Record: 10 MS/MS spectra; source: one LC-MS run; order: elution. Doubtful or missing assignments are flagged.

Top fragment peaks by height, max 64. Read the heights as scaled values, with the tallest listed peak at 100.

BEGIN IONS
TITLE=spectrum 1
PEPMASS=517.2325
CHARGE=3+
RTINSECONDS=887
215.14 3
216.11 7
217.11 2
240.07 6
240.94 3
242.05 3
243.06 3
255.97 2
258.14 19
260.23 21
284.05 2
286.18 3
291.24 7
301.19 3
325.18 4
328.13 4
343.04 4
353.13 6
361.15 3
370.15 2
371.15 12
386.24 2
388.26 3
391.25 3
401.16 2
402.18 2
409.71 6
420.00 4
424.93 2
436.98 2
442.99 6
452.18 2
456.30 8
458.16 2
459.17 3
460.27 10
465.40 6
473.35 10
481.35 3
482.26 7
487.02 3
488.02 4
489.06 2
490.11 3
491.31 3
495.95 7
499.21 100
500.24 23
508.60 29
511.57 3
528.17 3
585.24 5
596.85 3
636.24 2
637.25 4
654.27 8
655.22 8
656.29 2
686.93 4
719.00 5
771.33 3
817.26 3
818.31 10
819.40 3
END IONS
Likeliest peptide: IEDHM[+15.9949]HSVGHSER
Confidence: fairly confident
Other candidates: none
Chemical formula: C62H96N22O23S; Monoisotopic mass: 1548.6739 Da; Backbone bonds with an ion: 4 of 12; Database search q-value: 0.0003; Protein's organism: Bacillus subtilis; Observed mass: 1548.676 Da
Assignments: 391.25 = y3 | 585.24 = y5 | 771.33 = y7 | 258.14 = y7^3 | 654.27 = y11^2 | 243.06 = b2 | 215.14 = a2

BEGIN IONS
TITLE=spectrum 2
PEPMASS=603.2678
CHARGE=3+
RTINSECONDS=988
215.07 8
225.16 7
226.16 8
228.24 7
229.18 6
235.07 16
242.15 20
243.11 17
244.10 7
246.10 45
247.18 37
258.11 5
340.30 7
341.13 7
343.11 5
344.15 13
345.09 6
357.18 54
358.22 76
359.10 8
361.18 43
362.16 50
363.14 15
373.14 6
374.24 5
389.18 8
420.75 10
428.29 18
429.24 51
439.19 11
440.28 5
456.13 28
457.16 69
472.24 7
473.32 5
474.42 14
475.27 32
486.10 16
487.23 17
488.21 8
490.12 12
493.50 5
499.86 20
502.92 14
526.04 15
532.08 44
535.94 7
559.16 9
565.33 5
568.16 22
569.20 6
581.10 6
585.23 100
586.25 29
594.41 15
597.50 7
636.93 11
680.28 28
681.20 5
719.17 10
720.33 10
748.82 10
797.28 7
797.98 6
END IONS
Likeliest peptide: LTPHSSDDDDSSYRGR
Confidence: fairly confident
Other candidates: none
Chemical formula: C72H110N24O31; Monoisotopic mass: 1806.7769 Da; Backbone bonds with an ion: 6 of 15; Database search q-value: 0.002; Protein's organism: Bacillus subtilis; Observed mass: 1806.782 Da
Assignments: 420.75 = y7^2 | 535.94 = y9^2 | 636.93 = y11^2 | 680.28 = y12^2 | 748.82 = y13^2 | 499.86 = y13^3 | 797.28 = y14^2 | 532.08 = y14^3 | 215.07 = b2 or y2-NH3

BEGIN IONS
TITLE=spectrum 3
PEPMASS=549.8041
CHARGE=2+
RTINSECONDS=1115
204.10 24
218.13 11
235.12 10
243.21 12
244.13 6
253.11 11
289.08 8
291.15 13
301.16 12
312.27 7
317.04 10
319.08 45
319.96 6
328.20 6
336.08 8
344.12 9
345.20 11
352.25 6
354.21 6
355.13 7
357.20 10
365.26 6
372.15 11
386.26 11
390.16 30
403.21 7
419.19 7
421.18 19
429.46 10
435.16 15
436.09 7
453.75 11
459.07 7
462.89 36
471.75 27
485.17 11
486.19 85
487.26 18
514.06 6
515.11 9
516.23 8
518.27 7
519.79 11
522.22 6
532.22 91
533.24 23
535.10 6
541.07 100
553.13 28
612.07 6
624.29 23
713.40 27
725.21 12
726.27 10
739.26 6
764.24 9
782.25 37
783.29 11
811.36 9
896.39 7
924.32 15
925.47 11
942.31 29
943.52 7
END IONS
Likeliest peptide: QTRPEAAGLR
Confidence: confident
Other candidates: none
Chemical formula: C45H79N17O15; Monoisotopic mass: 1097.5942 Da; Backbone bonds with an ion: 5 of 9; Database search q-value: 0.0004; Protein's organism: Bacillus subtilis; Observed mass: 1097.594 Da
Assignments: 345.20 = y3 | 713.40 = y7 | 357.20 = y7^2 | 486.19 = y9^2 | 386.26 = b3 | 811.36 = b8 | 924.32 = b9 | 462.89 = b9^2 | 328.20 = y3-NH3 | 896.39 = a9 | 541.07 = precursor-H2O^2 | 925.47 = b9 isotope

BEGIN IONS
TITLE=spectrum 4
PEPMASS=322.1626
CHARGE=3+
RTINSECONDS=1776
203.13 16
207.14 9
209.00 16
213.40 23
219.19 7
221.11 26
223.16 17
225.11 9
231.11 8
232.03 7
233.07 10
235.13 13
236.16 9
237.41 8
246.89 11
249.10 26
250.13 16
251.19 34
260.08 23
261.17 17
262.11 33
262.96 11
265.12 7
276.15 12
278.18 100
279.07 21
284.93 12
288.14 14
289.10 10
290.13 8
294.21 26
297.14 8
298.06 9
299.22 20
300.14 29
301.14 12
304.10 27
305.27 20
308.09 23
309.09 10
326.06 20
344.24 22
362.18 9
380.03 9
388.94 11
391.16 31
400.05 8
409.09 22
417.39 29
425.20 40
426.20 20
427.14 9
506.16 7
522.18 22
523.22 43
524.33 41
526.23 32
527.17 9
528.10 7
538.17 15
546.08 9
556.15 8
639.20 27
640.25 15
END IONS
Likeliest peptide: MGHITFMK
Confidence: confident
Other candidates: none
Chemical formula: C43H69N11O10S2; Monoisotopic mass: 963.4670 Da; Backbone bonds with an ion: 6 of 7; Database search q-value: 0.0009; Protein's organism: Bacillus subtilis; Observed mass: 963.466 Da
Assignments: 278.18 = y2 | 425.20 = y3 | 526.23 = y4 | 388.94 = y6^2 | 417.39 = y7^2 | 326.06 = b3 | 344.24 = b6^2 | 308.09 = b3-H2O | 298.06 = a3 | 527.17 = y4 isotope

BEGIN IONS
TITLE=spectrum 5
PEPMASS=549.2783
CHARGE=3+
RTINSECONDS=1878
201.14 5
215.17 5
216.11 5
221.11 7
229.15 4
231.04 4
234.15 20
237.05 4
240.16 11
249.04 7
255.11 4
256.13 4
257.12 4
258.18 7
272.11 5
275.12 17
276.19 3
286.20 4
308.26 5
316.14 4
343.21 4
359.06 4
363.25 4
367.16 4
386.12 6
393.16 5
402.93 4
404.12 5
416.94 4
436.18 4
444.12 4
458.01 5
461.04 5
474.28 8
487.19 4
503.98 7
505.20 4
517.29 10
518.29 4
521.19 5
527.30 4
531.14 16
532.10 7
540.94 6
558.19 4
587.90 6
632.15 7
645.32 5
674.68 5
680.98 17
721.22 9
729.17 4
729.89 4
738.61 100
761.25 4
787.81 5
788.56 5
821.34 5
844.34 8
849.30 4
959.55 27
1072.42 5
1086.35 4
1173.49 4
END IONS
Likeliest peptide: AVDADRAWEDLEKK
Confidence: confident
Other candidates: none
Chemical formula: C71H112N20O25; Monoisotopic mass: 1644.8107 Da; Backbone bonds with an ion: 11 of 13; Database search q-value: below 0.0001; Protein's organism: Bacillus subtilis; Observed mass: 1644.813 Da
Assignments: 275.12 = y2 | 404.12 = y3 | 517.29 = y4 | 632.15 = y5 | 761.25 = y6 | 474.28 = y7^2 | 587.90 = y9^2 | 645.32 = y10^2 | 680.98 = y11^2 | 738.61 = y12^2 | 787.81 = y13^2 | 286.20 = b3 | 518.29 = y4 isotope

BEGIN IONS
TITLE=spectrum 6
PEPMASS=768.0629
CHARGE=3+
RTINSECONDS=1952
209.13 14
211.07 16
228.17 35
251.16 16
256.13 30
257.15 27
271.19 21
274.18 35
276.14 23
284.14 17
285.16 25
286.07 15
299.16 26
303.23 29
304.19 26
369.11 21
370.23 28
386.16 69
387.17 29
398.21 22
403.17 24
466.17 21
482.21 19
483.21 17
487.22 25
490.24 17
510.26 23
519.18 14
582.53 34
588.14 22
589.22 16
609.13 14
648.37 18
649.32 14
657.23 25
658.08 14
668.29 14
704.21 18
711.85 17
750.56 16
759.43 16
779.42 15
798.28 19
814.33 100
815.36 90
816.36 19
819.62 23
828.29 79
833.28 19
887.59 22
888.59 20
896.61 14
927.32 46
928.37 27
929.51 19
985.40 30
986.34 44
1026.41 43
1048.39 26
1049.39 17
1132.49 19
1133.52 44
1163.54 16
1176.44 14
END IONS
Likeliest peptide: LGGAVLHPLMHQNTSNLSEQR
Confidence: confident
Other candidates: none
Chemical formula: C97H160N32O31S; Monoisotopic mass: 2301.1648 Da; Backbone bonds with an ion: 11 of 20; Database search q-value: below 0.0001; Protein's organism: Bacillus subtilis; Observed mass: 2301.167 Da
Assignments: 303.23 = y2 | 519.18 = y4 | 833.28 = y7 | 1048.39 = y9 | 1176.44 = y10 | 657.23 = y11^2 | 828.29 = y14^2 | 896.61 = y15^2 | 228.17 = b3 | 299.16 = b4 | 398.21 = b5 | 648.37 = b7 | 285.16 = y2-H2O | 1049.39 = y9 isotope

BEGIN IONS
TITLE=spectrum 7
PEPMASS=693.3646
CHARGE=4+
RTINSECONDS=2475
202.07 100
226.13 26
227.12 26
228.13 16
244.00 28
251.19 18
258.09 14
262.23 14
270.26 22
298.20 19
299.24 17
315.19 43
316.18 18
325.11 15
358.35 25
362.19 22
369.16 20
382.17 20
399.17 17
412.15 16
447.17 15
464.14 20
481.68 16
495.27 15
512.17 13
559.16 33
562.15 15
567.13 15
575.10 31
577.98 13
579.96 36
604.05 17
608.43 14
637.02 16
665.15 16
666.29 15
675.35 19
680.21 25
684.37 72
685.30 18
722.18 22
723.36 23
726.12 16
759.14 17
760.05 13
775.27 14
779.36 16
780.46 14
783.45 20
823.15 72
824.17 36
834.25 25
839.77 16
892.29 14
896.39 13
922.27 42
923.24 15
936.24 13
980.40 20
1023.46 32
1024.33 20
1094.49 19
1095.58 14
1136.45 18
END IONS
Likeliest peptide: SNIVGKPVGQLLLNENATVTYC[+57.0215]HSR
Confidence: confident
Other candidates: none
Chemical formula: C119H196N36O38S; Monoisotopic mass: 2769.4232 Da; Backbone bonds with an ion: 14 of 24; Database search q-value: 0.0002; Protein's organism: Bacillus subtilis; Observed mass: 2769.429 Da
Assignments: 262.23 = y2 | 399.17 = y3 | 559.16 = y4 | 722.18 = y5 | 823.15 = y6 | 412.15 = y6^2 | 922.27 = y7 | 1023.46 = y8 | 512.17 = y8^2 | 1094.49 = y9 | 726.12 = y12^2 | 839.77 = y14^2 | 896.39 = y15^2 | 202.07 = b2 | 315.19 = b3 | 980.40 = b10 | 604.05 = b12^2 | 244.00 = y2-H2O | 824.17 = y6 isotope | 923.24 = y7 isotope | 1024.33 = y8 isotope | 1095.58 = y9 isotope

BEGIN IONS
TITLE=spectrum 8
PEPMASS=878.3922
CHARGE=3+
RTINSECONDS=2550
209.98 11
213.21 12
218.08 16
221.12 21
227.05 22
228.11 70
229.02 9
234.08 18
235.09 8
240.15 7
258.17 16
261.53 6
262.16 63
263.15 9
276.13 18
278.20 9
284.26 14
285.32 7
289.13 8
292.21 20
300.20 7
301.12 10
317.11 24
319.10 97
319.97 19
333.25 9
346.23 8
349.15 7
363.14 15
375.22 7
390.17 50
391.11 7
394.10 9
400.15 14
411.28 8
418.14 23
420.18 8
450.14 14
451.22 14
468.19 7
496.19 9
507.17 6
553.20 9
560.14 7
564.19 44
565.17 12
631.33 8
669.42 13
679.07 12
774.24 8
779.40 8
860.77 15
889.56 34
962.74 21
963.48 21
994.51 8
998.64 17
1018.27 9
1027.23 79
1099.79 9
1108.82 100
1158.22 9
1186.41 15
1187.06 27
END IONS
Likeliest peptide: TC[+57.0215]GVYGAFGYGYPYRLEDGGSSEK
Confidence: confident
Other candidates: none
Chemical formula: C117H165N29O39S; Monoisotopic mass: 2632.1540 Da; Backbone bonds with an ion: 13 of 23; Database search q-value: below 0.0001; Protein's organism: Bacillus subtilis; Observed mass: 2632.155 Da
Assignments: 276.13 = y2 | 363.14 = y3 | 450.14 = y4 | 507.17 = y5 | 564.19 = y6 | 669.42 = y12^2 | 860.77 = y15^2 | 889.56 = y16^2 | 998.64 = y18^2 | 1027.23 = y19^2 | 1108.82 = y20^2 | 1158.22 = y21^2 | 1186.41 = y22^2 | 262.16 = b2 | 319.10 = b3 | 418.14 = b4 | 258.17 = y2-H2O | 346.23 = y3-NH3 | 301.12 = b3-H2O | 400.15 = b4-H2O | 234.08 = a2 | 390.17 = a4 | 553.20 = a5 | 565.17 = y6 isotope

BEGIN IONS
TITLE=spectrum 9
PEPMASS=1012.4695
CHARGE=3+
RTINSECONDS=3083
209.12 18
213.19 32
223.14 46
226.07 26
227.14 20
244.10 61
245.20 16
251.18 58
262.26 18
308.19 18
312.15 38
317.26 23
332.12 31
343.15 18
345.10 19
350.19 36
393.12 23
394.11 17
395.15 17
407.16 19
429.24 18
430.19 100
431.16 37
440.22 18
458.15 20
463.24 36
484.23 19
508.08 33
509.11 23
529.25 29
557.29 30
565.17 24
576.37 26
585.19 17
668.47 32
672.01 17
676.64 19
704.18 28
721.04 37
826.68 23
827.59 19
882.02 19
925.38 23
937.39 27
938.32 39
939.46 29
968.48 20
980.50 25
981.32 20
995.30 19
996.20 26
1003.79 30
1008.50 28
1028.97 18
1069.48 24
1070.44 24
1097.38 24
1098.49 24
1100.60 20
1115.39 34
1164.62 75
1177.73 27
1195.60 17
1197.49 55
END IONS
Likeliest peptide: RFSYIEETAKEEGVELADMSLEDMDK
Confidence: tentative
Other candidates: none
Observed mass: 3034.387 Da
Assignments: 262.26 = y2 | 393.12 = y3 | 508.08 = y4 | 968.48 = y8 | 925.38 = b7 | 463.24 = b7^2 | 1097.38 = b9 | 882.02 = b23^3 | 1008.50 = b8-H2O | 1069.48 = a9

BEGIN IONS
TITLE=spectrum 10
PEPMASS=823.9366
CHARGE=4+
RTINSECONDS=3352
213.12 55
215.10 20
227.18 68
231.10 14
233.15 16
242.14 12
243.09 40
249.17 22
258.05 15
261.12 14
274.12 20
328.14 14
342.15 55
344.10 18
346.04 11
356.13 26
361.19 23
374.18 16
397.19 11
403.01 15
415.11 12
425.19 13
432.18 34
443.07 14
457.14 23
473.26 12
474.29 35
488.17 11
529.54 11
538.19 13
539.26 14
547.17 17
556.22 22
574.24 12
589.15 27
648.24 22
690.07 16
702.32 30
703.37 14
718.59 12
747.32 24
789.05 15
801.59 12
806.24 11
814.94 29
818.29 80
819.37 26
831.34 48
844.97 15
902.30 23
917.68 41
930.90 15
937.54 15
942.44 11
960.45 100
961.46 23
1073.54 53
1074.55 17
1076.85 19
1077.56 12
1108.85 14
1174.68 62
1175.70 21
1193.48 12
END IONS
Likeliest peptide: LLEFSGLMGELQTGKLDTISNQVAVTDERK
Confidence: fairly confident
Other candidates: none
Chemical formula: C142H238N38O49S; Monoisotopic mass: 3291.7021 Da; Backbone bonds with an ion: 10 of 29; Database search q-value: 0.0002; Protein's organism: Bacillus subtilis; Observed mass: 3291.717 Da
Assignments: 432.18 = y3 | 547.17 = y4 | 274.12 = y4^2 | 648.24 = y5 | 747.32 = y6 | 374.18 = y6^2 | 818.29 = y7 | 844.97 = y15^2 | 937.54 = y17^2 | 1108.85 = y20^2 | 227.18 = b2 | 356.13 = b3 | 1077.56 = b10 | 328.14 = a3 | 819.37 = y7 isotope

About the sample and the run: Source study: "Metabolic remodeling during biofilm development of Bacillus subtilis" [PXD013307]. Organism(s): Bacillus subtilis subsp. subtilis NCIB 3610 = ATCC 6051 = DSM 10. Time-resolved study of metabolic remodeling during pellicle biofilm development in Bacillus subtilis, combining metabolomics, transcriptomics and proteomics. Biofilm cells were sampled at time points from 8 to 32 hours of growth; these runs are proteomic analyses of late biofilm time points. Recorded for this sample: strain: NCIB 3610; material: pellicle biofilm cells; time: 28 h. The proteins underwent trypsin digestion. The spectra were recorded with HCD fragmentation. Low-resolution MS/MS; allow 0.5 m/z on fragment masses.